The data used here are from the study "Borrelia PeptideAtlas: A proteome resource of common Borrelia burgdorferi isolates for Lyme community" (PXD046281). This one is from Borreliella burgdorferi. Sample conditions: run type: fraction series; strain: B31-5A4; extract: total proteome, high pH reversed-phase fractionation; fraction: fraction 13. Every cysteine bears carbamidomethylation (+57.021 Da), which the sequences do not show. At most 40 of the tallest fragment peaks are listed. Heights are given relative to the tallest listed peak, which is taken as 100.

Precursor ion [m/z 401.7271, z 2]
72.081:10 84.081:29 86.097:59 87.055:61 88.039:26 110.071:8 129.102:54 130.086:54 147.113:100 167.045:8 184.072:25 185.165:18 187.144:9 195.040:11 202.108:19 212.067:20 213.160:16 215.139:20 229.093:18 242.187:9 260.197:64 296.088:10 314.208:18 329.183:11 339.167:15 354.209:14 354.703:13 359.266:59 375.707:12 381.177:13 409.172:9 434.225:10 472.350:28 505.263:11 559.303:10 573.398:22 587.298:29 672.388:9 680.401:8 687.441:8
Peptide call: unidentified